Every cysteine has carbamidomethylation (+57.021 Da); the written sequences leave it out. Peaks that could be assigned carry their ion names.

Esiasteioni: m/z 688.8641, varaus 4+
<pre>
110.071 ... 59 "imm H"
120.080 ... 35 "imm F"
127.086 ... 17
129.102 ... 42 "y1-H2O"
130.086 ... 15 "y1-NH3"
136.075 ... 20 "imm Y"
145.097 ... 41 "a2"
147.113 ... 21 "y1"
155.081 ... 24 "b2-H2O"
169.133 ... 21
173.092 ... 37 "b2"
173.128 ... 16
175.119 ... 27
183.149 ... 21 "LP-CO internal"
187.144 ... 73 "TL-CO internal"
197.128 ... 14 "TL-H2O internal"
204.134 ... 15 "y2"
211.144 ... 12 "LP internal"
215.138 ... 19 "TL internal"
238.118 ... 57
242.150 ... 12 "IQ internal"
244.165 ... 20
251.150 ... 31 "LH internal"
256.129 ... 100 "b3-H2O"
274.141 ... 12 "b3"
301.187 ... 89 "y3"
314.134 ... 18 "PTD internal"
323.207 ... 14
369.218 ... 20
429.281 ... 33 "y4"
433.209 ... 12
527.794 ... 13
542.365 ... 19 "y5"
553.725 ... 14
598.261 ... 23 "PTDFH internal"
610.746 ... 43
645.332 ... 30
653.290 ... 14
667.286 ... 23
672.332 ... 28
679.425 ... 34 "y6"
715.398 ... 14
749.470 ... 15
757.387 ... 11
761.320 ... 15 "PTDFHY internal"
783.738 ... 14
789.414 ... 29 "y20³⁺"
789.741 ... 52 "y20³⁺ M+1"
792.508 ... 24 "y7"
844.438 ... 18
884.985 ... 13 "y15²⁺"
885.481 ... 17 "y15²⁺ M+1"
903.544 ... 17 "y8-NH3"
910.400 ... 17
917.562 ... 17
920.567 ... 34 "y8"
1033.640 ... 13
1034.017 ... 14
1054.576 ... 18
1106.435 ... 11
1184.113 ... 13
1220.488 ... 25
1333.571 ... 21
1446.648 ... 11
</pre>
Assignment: ATTLPTDFHYETDNLIQLHLKPGK (99%)
Calculated monoisotopic mass: 2751.4232 Da
Explained intensity: 63%
Bond coverage: 12 of 23
Source protein: Condensin complex subunit 2 (Ncaph, Q8C156)
Protein's organism: Mus musculus
Stretches of unproven order: A1-T2, P5-H9, Y10-I16

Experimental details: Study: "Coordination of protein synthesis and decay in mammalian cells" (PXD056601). Source species: Mus musculus. The digest was prepared with trypsin. Acquisition details: instrument Orbitrap Exploris 480, fragmentation HCD.